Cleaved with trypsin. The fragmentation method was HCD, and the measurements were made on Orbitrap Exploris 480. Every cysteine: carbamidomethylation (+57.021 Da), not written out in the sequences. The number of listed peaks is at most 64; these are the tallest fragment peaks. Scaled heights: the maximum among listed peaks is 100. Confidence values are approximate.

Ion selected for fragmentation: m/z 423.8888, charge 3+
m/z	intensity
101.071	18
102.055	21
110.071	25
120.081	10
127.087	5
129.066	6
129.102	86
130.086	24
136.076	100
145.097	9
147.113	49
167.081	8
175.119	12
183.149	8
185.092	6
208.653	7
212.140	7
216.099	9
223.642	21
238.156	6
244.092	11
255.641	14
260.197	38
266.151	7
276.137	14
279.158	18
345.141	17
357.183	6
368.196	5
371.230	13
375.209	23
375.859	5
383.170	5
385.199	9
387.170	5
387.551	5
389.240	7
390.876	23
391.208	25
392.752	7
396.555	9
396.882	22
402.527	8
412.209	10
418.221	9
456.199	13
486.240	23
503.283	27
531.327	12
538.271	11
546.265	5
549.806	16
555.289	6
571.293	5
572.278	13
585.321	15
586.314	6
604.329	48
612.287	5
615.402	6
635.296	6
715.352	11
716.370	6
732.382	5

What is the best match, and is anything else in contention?
- M[+15.9949]KVYQTNEIK, near certain

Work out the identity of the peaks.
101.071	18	imm. Q
102.055	21	imm. E
110.071	25	?
120.081	10	?
127.087	5	?
129.066	6	?
129.102	86	y1-H2O
130.086	24	y1-NH3
136.076	100	imm. Y
145.097	9	?
147.113	49	y1
167.081	8	?
175.119	12	?
183.149	8	?
185.092	6	?
208.653	7	?
212.140	7	b2-CH4SO
216.099	9	?
223.642	21	?
238.156	6	?
244.092	11	?
255.641	14	?
260.197	38	y2
266.151	7	?
276.137	14	b2
279.158	18	?
345.141	17	internal TNE
357.183	6	?
368.196	5	?
371.230	13	y3-H2O
375.209	23	b3
375.859	5	?
383.170	5	?
385.199	9	?
387.170	5	?
387.551	5	?
389.240	7	y3
390.876	23	?
391.208	25	?
392.752	7	?
396.555	9	?
396.882	22	?
402.527	8	?
412.209	10	?
418.221	9	?
456.199	13	?
486.240	23	?
503.283	27	y4
531.327	12	?
538.271	11	b4
546.265	5	?
549.806	16	?
555.289	6	?
571.293	5	?
572.278	13	?
585.321	15	?
586.314	6	y5-H2O
604.329	48	y5
612.287	5	?
615.402	6	?
635.296	6	?
715.352	11	?
716.370	6	?
732.382	5	y6

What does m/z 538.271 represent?
Assignment for m/z 538.271: b4, i.e. the first 4 residues (MKVY), charge 1+.

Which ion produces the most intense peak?
The peak at m/z 136.076 is the ion imm. Y, which here means the immonium ion of tyrosine.

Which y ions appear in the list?
y1, y2, y3, y4, y5 and y6.

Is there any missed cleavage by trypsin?
Count: 1. Location: after K2.